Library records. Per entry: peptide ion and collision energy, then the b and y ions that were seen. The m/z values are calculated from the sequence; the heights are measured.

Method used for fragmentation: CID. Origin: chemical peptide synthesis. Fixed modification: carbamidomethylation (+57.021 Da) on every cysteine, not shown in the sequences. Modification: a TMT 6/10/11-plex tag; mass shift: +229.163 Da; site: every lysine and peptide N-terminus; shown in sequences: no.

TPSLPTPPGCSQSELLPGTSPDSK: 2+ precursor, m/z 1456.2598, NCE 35
1. (463.308 0.15) = y2
2. (515.303 0.03) = b3
3. (628.387 0.10) = b4
4. (675.387 0.13) = y4
5. (762.419 0.07) = y5
6. (826.487 0.17) = b6
7. (863.467 0.04) = y6
8. (920.489 0.06) = y7
9. (1017.541 1.00) = y8
10. (1043.520 0.24) = y18 2+
11. (1077.614 0.01) = b9
12. (1130.625 0.14) = y9
13. (1142.570 0.04) = y20 2+
14. (1199.112 0.02) = y21 2+
15. (1237.645 0.03) = b10
16. (1243.710 0.08) = y10
17. (1291.155 0.14) = y23 2+
18. (1324.677 0.02) = b11
19. (1372.752 0.02) = y11
20. (1459.784 0.01) = y12
21. (1539.767 0.02) = b13
22. (1668.810 0.07) = b14
23. (1674.875 0.03) = y14
24. (1781.894 0.14) = b15
25. (1834.905 0.01) = y15
26. (1891.927 0.03) = y16
27. (1894.978 0.45) = b16
28. (1988.980 0.03) = y17

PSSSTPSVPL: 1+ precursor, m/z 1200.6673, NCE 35
1. (588.319 0.08) = b4
2. (689.367 0.31) = b5
3. (786.419 0.03) = b6
4. (873.452 0.22) = b7
5. (972.520 1.00) = b8

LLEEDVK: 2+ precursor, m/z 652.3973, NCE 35
1. (343.254 0.27) = b1
2. (376.276 0.20) = y1
3. (456.338 0.17) = b2
4. (475.344 1.00) = y2
5. (585.381 0.23) = b3
6. (590.371 0.15) = y3
7. (714.424 0.14) = b4
8. (719.414 0.21) = y4
9. (829.450 0.94) = b5
10. (848.456 0.22) = y5
11. (928.519 0.11) = b6
12. (961.540 0.33) = y6

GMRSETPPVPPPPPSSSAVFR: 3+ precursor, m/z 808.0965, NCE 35
1. (395.708 0.01) = b5 2+
2. (425.725 0.03) = y8 2+
3. (446.231 0.01) = b6 2+
4. (474.251 0.16) = y9 2+
5. (494.758 0.01) = b7 2+
6. (522.777 0.43) = y10 2+
7. (543.284 0.07) = b8 2+
8. (571.304 0.23) = y11 2+
9. (579.325 0.07) = y5
10. (592.818 0.25) = b9 2+
11. (619.830 1.00) = y12 2+
12. (641.345 0.19) = b10 2+
13. (666.357 0.01) = y6
14. (669.364 0.01) = y13 2+
15. (689.871 0.07) = b11 2+
16. (738.398 0.03) = b12 2+
17. (753.389 0.02) = y7
18. (766.417 0.05) = y15 2+
19. (786.924 0.42) = b13 2+
20. (790.408 0.06) = b5
21. (850.442 0.04) = y8
22. (881.462 0.01) = y17 2+
23. (891.456 0.03) = b6
24. (947.495 0.06) = y9
25. (1001.517 0.02) = b18 2+
26. (1044.547 0.12) = y10
27. (1124.585 0.03) = b20 2+
28. (1141.600 0.09) = y11
29. (1184.630 0.49) = b9
30. (1238.653 0.07) = y12

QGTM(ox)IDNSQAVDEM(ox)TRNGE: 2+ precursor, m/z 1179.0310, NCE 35
1. (852.352 0.62) = y7
2. (891.444 1.00) = b6
3. (967.379 0.12) = y8
4. (1005.487 0.12) = b7
5. (1019.972 0.12) = b16 2+
6. (1066.447 0.25) = y9
7. (1076.994 0.25) = b17 2+
8. (1092.519 0.12) = b8
9. (1137.484 0.25) = y10
10. (1390.683 0.12) = b11
11. (1466.618 0.62) = y13
12. (1505.710 0.62) = b12

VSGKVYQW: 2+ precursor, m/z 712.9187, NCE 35
1. (329.239 0.16) = b1
2. (416.271 0.23) = b2
3. (465.313 0.32) = b5 2+
4. (473.292 0.02) = b3
5. (546.845 0.62) = b6 2+
6. (610.874 1.00) = b7 2+
7. (830.550 0.06) = b4
8. (929.618 0.08) = b5
9. (952.545 0.03) = y5
10. (1009.567 0.10) = y6
11. (1092.682 0.10) = b6
12. (1096.599 0.38) = y7
13. (1220.740 0.01) = b7

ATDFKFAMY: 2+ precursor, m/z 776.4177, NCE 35
1. (301.207 0.05) = b1
2. (402.255 0.04) = b2
3. (511.308 0.17) = b5 2+
4. (517.282 0.66) = b3
5. (518.280 0.10) = y6 2+
6. (584.842 0.28) = b6 2+
7. (620.361 0.66) = b7 2+
8. (626.318 0.03) = y8 2+
9. (664.350 0.05) = b4
10. (685.881 1.00) = b8 2+
11. (888.485 0.06) = y5
12. (1021.608 0.02) = b5
13. (1035.553 0.65) = y6
14. (1150.580 0.06) = y7
15. (1168.677 0.01) = b6
16. (1239.714 0.01) = b7
17. (1251.628 0.11) = y8

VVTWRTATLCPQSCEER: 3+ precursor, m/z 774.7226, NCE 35
1. (304.162 0.29) = y2
2. (329.239 0.11) = b1
3. (428.307 0.10) = b2
4. (436.271 0.15) = b5 2+
5. (453.193 0.05) = y7 2+
6. (486.795 0.02) = b6 2+
7. (522.314 0.05) = b7 2+
8. (529.355 0.06) = b3
9. (533.208 0.08) = y8 2+
10. (572.837 0.08) = b8 2+
11. (593.235 0.06) = y4
12. (629.379 0.19) = b9 2+
13. (680.267 0.11) = y5
14. (709.395 0.56) = b10 2+
15. (715.434 0.04) = b4
16. (757.921 0.05) = b11 2+
17. (804.367 0.10) = y13 2+
18. (808.325 0.05) = y6
19. (821.951 0.25) = b12 2+
20. (865.466 0.15) = b13 2+
21. (897.406 0.04) = y14 2+
22. (905.378 0.52) = y7
23. (945.482 0.14) = b14 2+
24. (947.930 0.16) = y15 2+
25. (997.465 0.65) = y16 2+
26. (1010.003 1.00) = b15 2+
27. (1043.620 0.02) = b7
28. (1065.409 0.27) = y8
29. (1074.524 0.39) = b16 2+
30. (1144.668 0.04) = b8
31. (1178.493 0.08) = y9
32. (1257.752 0.08) = b9
33. (1279.541 0.05) = y10
34. (1350.578 0.05) = y11
35. (1417.782 0.08) = b10
36. (1451.625 0.08) = y12

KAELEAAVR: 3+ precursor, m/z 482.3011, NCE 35
1. (175.119 0.20) = y1
2. (274.187 0.01) = y2
3. (294.218 0.08) = b1 2+
4. (329.698 0.06) = y6 2+
5. (345.224 0.02) = y3
6. (394.219 0.46) = y7 2+
7. (416.262 0.26) = y4
8. (429.738 0.01) = y8 2+
9. (450.800 0.15) = b4 2+
10. (515.321 0.61) = b5 2+
11. (545.304 0.06) = y5
12. (550.839 0.43) = b6 2+
13. (586.358 1.00) = b7 2+
14. (587.428 0.60) = b1
15. (635.892 0.37) = b8 2+
16. (658.465 0.19) = b2
17. (787.508 0.04) = b3
18. (858.468 0.07) = y8
19. (1171.709 0.01) = b7

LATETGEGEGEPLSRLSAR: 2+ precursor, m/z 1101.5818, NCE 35
1. (343.254 0.08) = b1
2. (414.291 0.18) = b2
3. (446.272 0.08) = y4
4. (514.796 0.02) = y9 2+
5. (515.339 0.15) = b3
6. (543.307 0.02) = y10 2+
7. (602.373 0.02) = y5
8. (636.339 0.10) = y12 2+
9. (644.382 0.48) = b4
10. (689.405 0.10) = y6
11. (729.371 0.05) = y14 2+
12. (745.429 0.20) = b5
13. (779.895 0.18) = y15 2+
14. (802.451 0.27) = b6
15. (844.416 0.02) = y16 2+
16. (878.949 0.08) = b15 2+
17. (894.940 0.05) = y17 2+
18. (899.542 0.73) = y8
19. (930.458 0.22) = y18 2+
20. (931.493 1.00) = b7
21. (935.491 0.02) = b16 2+
22. (979.007 0.15) = b17 2+
23. (988.515 0.22) = b8
24. (1014.526 0.77) = b18 2+
25. (1028.585 0.10) = y9
26. (1085.606 0.45) = y10
27. (1117.557 0.60) = b9
28. (1174.579 0.15) = b10
29. (1214.649 0.02) = y11
30. (1271.670 0.62) = y12
31. (1303.621 1.00) = b11
32. (1400.674 0.30) = b12
33. (1457.734 0.08) = y14
34. (1513.758 0.10) = b13
35. (1558.782 0.30) = y15
36. (1600.790 0.02) = b14
37. (1756.891 0.08) = b15
38. (1957.008 0.02) = b17

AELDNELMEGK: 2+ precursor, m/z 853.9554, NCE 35
1. (301.207 0.07) = b1
2. (376.276 0.16) = y1
3. (430.250 0.28) = b2
4. (433.297 0.45) = y2
5. (543.334 0.15) = b3
6. (562.340 0.22) = y3
7. (639.334 0.02) = y9 2+
8. (658.361 1.00) = b4
9. (693.380 0.29) = y4
10. (703.855 0.02) = y10 2+
11. (772.404 0.12) = b5
12. (806.464 0.31) = y5
13. (901.446 0.33) = b6
14. (935.507 0.09) = y6
15. (1014.531 0.29) = b7
16. (1049.550 0.87) = y7
17. (1145.571 0.18) = b8
18. (1164.577 0.25) = y8
19. (1274.614 0.40) = b9
20. (1277.661 0.21) = y9
21. (1331.635 0.18) = b10
22. (1406.703 0.14) = y10